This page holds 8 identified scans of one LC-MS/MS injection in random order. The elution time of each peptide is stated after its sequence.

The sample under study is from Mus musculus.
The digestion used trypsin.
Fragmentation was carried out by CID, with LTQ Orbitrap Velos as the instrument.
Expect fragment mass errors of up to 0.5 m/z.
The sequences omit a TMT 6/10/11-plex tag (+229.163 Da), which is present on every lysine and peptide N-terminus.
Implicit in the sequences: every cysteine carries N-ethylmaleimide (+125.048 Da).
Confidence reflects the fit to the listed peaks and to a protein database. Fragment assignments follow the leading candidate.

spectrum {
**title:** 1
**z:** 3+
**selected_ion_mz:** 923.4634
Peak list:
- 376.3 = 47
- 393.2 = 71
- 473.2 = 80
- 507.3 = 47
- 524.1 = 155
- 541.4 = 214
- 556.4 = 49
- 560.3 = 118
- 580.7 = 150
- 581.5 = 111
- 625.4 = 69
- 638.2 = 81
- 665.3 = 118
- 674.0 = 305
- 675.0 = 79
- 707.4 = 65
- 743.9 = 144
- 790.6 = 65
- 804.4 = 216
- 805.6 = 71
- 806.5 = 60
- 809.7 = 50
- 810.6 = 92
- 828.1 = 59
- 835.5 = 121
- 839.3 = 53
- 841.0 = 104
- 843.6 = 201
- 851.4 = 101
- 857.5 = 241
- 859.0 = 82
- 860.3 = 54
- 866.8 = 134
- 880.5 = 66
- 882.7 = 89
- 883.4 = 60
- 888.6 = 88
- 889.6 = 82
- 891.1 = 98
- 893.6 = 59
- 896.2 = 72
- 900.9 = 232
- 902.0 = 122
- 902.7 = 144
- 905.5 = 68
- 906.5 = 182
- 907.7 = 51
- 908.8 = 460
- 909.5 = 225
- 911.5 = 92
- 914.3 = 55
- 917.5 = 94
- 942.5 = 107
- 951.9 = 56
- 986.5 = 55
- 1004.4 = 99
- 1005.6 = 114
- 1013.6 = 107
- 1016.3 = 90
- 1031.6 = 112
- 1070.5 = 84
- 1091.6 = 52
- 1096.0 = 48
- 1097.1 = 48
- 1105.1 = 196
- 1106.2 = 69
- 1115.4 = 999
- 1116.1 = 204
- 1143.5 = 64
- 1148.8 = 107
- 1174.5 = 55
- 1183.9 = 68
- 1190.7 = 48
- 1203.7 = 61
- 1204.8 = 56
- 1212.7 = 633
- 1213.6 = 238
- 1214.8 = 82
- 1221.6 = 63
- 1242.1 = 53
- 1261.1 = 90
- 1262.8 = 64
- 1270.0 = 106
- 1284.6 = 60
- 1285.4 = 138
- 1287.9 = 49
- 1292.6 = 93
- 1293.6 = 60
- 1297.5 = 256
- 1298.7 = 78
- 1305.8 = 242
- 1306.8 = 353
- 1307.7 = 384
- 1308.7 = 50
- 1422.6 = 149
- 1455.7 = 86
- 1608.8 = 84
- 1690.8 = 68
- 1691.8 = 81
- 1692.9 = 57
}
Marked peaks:
473.2	b3
541.4	y4
560.3	b4
580.7	y9^2
625.4	y5-NH3
674.0	y11^2
804.4	b6
986.5	b8-H2O
1004.4	b8
1091.6	b9
1105.1	y19^2
1143.5	y9-NH3
1148.8	y20^2
1174.5	b10-H2O
1212.7	y22^2
1297.5	b22^2
1422.6	b12
1608.8	b14
Possible sequences:
* DGASPFISSTTEGENFEQTPLRR (prob. 0.99)
Recorded at 45.8 min

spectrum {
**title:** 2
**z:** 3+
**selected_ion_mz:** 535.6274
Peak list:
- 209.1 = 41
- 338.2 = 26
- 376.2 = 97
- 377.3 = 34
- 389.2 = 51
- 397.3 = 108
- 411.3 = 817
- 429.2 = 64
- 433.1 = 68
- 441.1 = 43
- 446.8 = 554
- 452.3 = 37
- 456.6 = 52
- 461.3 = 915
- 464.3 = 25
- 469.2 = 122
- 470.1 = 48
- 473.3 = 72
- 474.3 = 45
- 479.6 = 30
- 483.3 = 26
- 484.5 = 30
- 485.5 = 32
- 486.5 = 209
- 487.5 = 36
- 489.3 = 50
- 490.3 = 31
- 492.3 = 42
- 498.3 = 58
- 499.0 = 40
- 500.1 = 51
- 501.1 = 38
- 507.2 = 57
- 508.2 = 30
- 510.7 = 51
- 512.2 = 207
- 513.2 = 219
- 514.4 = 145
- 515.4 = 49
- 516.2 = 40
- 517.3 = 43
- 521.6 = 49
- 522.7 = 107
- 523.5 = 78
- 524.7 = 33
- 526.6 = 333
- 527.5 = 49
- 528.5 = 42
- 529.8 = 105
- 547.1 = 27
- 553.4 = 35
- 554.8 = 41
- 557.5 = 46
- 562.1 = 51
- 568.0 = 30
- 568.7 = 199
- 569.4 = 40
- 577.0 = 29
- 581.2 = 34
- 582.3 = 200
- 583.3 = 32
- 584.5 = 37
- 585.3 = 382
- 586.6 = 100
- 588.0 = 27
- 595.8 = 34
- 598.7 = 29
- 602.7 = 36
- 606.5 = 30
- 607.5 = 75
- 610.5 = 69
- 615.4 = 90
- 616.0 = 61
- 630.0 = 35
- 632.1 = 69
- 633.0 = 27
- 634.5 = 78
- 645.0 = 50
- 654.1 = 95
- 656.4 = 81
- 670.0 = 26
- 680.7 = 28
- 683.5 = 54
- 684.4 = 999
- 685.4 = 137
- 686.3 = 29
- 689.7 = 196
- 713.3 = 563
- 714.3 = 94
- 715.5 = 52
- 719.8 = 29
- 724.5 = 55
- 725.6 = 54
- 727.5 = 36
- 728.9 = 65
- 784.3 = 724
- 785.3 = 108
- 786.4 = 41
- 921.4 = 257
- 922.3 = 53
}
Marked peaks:
338.2	y2
411.3	b6^2
446.8	b7^2
461.3	y7^2
469.2	y3
470.1	y3 13C
512.2	b8^2
529.8	p-H2O^3
568.7	b9^2
582.3	y4
583.3	y4 13C
585.3	b4
656.4	a5
684.4	b5
685.4	b5 13C
713.3	y5
714.3	y5 13C
784.3	y6
785.3	y6 13C
921.4	y7
922.3	y7 13C
Possible sequences:
* LGNAVHAMIMYR (prob. 0.99)
Recorded at 42.4 min

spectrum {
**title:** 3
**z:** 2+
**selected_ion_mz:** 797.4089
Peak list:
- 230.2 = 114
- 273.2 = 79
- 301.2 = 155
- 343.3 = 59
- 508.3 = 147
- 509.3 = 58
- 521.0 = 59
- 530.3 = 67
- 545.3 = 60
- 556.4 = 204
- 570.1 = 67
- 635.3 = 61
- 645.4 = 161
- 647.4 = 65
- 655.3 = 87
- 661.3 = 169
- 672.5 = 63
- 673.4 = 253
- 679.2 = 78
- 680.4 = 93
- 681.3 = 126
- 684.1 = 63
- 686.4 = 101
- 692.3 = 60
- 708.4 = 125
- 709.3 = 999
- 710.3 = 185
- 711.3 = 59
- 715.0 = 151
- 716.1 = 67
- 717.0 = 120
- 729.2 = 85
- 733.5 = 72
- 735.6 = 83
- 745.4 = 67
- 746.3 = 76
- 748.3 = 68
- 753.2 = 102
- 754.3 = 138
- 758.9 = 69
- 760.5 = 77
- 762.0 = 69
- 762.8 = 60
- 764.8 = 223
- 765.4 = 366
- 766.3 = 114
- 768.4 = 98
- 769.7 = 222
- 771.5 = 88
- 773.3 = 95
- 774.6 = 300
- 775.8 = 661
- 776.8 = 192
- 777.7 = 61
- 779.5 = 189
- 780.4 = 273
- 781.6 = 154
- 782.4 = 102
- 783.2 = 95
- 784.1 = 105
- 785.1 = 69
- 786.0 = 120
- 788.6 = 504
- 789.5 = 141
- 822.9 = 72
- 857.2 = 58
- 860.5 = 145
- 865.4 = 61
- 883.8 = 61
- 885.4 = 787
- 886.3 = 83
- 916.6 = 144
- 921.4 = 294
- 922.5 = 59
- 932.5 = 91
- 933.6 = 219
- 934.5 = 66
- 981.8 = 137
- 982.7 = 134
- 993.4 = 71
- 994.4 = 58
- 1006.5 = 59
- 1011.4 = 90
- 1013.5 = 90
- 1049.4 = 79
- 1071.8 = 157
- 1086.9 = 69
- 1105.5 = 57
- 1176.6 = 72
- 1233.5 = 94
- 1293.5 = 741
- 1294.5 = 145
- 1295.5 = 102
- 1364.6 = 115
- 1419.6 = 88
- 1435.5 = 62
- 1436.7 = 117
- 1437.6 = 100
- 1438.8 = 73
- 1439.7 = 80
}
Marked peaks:
273.2	a1
301.2	b1
545.3	b3
635.3	y5-NH3
645.4	a4
647.4	y11^2
655.3	b4-H2O
673.4	b4
692.3	y6-NH3
709.3	y6
710.3	y6 13C
788.6	p-H2O^2
885.4	b6
886.3	b6 13C
921.4	y8
922.5	y8 13C
1013.5	b8
1049.4	y9
1176.6	b9
1233.5	b10
1293.5	y11
1294.5	y11 13C
1419.6	b11
Possible sequences:
* APFQPDGAYGWR (prob. 0.99)
Recorded at 42.5 min

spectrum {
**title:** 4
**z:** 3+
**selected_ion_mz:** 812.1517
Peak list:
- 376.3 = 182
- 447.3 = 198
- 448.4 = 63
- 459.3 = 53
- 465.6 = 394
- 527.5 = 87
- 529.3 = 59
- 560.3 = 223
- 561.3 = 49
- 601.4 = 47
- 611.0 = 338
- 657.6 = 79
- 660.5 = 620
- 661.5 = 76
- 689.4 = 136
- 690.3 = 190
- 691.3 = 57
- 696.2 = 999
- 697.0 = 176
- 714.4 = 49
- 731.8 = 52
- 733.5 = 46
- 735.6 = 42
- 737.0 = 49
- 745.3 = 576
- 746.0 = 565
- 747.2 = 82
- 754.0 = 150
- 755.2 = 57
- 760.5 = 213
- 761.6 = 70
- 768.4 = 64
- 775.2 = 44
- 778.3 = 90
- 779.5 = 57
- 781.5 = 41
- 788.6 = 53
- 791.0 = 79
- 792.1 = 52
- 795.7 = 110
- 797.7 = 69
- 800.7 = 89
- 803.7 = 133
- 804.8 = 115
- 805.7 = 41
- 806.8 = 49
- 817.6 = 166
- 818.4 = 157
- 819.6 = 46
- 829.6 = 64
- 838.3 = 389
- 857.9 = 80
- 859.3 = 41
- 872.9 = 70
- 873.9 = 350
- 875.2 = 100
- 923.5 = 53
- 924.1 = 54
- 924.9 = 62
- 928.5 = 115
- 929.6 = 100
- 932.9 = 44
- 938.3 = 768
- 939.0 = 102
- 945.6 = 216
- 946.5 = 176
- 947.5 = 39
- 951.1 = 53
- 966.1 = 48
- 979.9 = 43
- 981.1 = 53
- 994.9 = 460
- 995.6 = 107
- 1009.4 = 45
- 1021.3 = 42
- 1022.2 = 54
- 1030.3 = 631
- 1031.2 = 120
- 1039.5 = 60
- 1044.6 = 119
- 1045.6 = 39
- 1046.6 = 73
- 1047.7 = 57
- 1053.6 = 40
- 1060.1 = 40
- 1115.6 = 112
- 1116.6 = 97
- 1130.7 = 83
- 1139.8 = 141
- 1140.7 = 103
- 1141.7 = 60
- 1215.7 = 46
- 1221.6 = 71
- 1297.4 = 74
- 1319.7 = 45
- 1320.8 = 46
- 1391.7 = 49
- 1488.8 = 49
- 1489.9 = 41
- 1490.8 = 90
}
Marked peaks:
376.3	y1
447.3	y2
448.4	y2 13C
465.6	b4^2
529.3	b5^2
560.3	y3
561.3	y3 13C
611.0	b6^2
660.5	b7^2
689.4	y4
696.2	b8^2
745.3	b9^2
760.5	y5
761.6	y5 13C
817.6	y6
838.3	b11^2
873.9	b12^2
928.5	y7-NH3
938.3	b13^2
945.6	y7
994.9	b14^2
1030.3	b15^2
1044.6	y8
1045.6	y8 13C
1115.6	y9
1116.6	y9 13C
1319.7	b7
1320.8	b7 13C
Possible sequences:
* KINDQYVAVQGAELAK (prob. 0.99)
Recorded at 40.9 min

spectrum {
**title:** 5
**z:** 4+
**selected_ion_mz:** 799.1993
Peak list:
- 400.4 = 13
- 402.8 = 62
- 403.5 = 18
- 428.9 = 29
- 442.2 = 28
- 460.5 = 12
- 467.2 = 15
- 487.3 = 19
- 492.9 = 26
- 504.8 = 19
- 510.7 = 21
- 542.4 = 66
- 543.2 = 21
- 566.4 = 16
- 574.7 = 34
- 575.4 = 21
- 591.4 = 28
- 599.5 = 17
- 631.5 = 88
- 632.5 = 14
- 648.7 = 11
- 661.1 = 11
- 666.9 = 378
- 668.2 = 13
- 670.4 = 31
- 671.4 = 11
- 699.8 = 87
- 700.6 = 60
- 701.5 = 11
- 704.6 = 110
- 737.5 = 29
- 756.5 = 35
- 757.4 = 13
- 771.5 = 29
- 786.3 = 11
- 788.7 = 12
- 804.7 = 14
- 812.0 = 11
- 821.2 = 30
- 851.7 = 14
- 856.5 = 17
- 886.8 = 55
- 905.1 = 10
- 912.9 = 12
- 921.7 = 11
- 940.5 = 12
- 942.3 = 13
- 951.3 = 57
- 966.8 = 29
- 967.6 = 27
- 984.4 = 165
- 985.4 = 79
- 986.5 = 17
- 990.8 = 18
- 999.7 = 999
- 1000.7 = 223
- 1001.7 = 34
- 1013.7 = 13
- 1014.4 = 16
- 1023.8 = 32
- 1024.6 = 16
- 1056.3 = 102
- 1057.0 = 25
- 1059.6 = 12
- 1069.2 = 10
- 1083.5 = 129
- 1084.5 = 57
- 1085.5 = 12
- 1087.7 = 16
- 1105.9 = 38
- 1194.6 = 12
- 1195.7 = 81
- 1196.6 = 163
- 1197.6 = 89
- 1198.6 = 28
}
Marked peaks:
402.8	y3^2
442.2	b2
510.7	y5^2
631.5	y7^2
666.9	y13^3
670.4	b3
671.4	b3 13C
699.8	y8^2
704.6	y14^3
756.5	y9^2
821.2	y10^2
886.8	y11^2
984.4	b6
985.4	b6 13C
999.7	y13^2
1023.8	b15^2
1056.3	y14^2
1083.5	b7
1084.5	b7 13C
1105.9	y15^2
1195.7	b18^2
1196.6	b8
1197.6	b8 13C
Possible sequences:
* LVCEGQVLPEMEIHLQTDAKK (prob. 0.99)
Recorded at 86.5 min

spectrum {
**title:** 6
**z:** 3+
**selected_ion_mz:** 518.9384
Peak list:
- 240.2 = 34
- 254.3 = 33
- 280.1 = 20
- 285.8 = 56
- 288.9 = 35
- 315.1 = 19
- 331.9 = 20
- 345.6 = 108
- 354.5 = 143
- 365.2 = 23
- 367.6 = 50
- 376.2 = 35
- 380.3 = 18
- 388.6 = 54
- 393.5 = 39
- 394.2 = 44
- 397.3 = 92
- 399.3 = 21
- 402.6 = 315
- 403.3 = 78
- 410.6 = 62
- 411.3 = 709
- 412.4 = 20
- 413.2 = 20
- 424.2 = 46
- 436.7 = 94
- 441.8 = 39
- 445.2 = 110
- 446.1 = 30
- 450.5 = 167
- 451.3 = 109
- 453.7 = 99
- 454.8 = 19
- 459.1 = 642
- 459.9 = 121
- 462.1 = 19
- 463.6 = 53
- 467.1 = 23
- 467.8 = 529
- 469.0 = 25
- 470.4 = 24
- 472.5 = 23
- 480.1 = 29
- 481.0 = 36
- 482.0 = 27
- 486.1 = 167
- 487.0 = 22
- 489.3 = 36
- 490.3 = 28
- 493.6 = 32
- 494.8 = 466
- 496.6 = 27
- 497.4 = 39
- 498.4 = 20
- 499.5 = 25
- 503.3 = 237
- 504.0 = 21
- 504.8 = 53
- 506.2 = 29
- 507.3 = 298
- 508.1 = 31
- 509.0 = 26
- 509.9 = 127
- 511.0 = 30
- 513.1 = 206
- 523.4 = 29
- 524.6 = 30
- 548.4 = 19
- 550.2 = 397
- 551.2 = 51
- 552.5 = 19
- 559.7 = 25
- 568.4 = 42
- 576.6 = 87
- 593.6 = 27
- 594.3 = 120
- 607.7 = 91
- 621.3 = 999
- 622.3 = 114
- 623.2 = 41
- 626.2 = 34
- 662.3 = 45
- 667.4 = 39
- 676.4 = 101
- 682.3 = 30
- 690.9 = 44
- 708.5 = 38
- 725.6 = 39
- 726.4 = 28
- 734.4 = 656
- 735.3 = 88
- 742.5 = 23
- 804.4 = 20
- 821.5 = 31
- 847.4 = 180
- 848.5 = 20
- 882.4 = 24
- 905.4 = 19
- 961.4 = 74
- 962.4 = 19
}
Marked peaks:
367.6	y5^2
411.3	b5^2
424.2	y6^2
467.8	b6^2
489.3	b2-H2O
503.3	b7^2
507.3	b2
513.1	p-H2O^3
550.2	y3
551.2	y3 13C
576.6	b8^2
594.3	b3
621.3	y4
622.3	y4 13C
734.4	y5
735.3	y5 13C
821.5	b5
847.4	y6
848.5	y6 13C
961.4	y7
962.4	y7 13C
Possible sequences:
* NYSNLLAFCR (prob. 0.99)
Recorded at 51.9 min

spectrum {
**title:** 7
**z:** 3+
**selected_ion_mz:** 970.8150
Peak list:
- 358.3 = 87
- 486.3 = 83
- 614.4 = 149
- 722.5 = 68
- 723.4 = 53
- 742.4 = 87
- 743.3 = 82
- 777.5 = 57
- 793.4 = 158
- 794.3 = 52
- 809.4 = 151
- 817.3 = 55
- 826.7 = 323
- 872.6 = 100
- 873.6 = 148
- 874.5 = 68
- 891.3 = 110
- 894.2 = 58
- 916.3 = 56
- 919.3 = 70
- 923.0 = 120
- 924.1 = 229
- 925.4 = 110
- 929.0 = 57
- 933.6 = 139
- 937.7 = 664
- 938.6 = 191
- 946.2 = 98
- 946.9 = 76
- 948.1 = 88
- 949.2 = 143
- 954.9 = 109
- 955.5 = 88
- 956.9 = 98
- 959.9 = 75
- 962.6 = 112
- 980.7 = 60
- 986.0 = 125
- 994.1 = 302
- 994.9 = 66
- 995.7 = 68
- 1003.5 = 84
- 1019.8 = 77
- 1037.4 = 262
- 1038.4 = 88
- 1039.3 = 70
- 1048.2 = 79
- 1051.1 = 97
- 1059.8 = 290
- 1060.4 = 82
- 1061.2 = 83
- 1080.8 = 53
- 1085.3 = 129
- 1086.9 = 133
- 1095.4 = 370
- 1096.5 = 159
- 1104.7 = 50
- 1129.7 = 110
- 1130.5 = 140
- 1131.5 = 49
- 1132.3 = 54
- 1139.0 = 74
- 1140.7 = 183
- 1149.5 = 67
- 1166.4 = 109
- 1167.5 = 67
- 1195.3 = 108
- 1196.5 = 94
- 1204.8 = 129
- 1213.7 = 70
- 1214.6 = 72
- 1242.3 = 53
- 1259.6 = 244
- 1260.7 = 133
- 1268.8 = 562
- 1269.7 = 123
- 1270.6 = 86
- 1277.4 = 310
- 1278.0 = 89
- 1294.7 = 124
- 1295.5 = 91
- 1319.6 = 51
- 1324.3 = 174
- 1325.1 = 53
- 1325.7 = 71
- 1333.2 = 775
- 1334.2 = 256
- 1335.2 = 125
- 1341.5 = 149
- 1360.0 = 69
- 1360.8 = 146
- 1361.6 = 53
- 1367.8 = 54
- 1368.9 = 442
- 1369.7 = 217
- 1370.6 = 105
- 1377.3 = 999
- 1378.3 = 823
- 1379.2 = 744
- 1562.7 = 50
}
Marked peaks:
358.3	b1
486.3	b2
614.4	b3
722.5	y6
742.4	b4
793.4	y7
794.3	y7 13C
809.4	y18^3 or b9^2
826.7	y12^2
891.3	y13^2
937.7	b11^2
954.9	y14^2
994.1	b12^2
1019.8	y15^2
1037.4	y9
1038.4	y9 13C
1059.8	b13^2
1085.3	y16^2
1095.4	b14^2
1129.7	b15-H2O^2
1130.5	b7
1131.5	b7 13C
1166.4	y10
1167.5	y10 13C
1195.3	b16-H2O^2
1259.6	b8
1260.7	b8 13C
1268.8	b17^2
1277.4	y19^2
1294.7	y11
1324.3	b18-H2O^2
1333.2	b18^2
1368.9	b19^2
Possible sequences:
* QQQQMEQEKQELMASMEEAR (prob. 0.99)
Recorded at 58.4 min

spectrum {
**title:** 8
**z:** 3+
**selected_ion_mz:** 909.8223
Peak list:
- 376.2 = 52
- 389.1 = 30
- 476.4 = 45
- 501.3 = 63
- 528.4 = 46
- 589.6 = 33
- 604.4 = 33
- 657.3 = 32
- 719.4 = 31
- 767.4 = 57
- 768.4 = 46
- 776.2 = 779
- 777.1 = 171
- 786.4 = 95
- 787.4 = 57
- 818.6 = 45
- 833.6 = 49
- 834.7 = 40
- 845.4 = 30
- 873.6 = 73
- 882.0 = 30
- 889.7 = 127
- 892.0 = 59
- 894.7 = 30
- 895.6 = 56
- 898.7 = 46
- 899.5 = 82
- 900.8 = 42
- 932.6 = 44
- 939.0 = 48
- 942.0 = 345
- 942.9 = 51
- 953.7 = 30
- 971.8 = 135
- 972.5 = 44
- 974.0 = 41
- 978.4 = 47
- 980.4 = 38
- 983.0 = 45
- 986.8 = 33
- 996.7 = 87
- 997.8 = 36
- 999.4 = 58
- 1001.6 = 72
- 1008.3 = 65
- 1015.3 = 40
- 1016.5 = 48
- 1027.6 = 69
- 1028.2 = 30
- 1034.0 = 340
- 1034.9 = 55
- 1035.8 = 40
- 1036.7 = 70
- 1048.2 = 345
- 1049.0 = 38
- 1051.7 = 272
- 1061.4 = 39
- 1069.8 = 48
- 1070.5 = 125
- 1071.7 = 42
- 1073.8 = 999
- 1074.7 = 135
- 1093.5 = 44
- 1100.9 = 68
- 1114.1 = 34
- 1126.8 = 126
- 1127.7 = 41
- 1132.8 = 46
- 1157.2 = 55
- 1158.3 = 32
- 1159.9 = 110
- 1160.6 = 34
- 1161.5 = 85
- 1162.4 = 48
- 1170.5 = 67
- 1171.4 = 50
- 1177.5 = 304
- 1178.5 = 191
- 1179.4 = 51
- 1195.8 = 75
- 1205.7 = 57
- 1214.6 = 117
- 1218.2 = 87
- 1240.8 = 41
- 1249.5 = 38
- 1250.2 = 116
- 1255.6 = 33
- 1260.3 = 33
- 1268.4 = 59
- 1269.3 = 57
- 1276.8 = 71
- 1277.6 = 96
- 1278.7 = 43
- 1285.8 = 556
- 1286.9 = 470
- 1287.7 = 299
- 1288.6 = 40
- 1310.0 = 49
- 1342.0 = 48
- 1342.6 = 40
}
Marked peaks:
476.4	y4
528.4	b3
657.3	b4
776.2	y10^2
786.4	b5
787.4	b5 13C
899.5	b6
971.8	y13^2
996.7	b12^2
1070.5	b13^2
1126.8	b14^2
1161.5	b15-H2O^2 or b15-NH3^2
1177.5	b8
1178.5	b8 13C
1214.6	y17^2
1277.6	b17^2
Possible sequences:
* ANLEELYDKTCQFLSITR (prob. 0.99)
Recorded at 139.3 min